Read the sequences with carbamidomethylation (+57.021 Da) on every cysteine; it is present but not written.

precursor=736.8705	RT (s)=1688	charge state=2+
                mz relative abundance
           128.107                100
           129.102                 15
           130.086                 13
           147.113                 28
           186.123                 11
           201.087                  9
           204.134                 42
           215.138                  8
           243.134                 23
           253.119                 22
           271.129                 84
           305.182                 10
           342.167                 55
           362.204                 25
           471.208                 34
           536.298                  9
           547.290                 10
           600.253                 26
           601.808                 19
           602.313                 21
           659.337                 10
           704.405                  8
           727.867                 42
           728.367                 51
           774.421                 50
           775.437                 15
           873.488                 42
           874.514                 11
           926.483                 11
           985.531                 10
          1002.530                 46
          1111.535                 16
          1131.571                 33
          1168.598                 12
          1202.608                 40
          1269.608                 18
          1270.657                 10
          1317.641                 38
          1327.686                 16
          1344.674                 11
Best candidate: (ac)-LDAEEVARGQGTGK
Estimated confidence: confident, 99%
PTMs: acetylation on the N-terminus | Formula: C60H101N19O24 | Theoretical neutral mass: 1471.7267 Da | Precursor error: -0.2 ppm | Intensity explained: 87% | Bonds covered: 11 of 13 | Species: Homo sapiens | Precursor neutral mass: 1471.726 Da | Order not shown by the fragments: A7-R8, G9-Q10
Identified fragments: 128.107 = a(1), 129.102 = y(1)-H2O, 130.086 = y(1)-NH3, 147.113 = y(1), 186.123 = y(2)-H2O, 201.087 = int(AE), 204.134 = y(2), 243.134 = a(2), 253.119 = b(2)-H2O, 271.129 = b(2), 305.182 = y(3), 342.167 = b(3), 362.204 = y(4), 471.208 = b(4), 547.290 = y(6), 600.253 = b(5), 601.808 = y(12)^2, 602.313 = y(12)^2 isotope, 727.867 = precursor-H2O^2, 728.367 = precursor-H2O^2 isotope, 774.421 = y(8), 873.488 = y(9), 1002.530 = y(10), 1111.535 = b(10), 1131.571 = y(11), 1202.608 = y(12), 1269.608 = b(12), 1317.641 = y(13)

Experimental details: The sample was sourced from Homo sapiens. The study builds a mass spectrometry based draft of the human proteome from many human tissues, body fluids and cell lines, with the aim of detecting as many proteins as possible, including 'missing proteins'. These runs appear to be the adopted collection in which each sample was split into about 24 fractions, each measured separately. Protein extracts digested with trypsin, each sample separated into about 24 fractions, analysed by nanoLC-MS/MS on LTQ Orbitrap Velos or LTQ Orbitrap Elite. The peptides come from proteins digested with trypsin. The spectra were recorded with HCD fragmentation.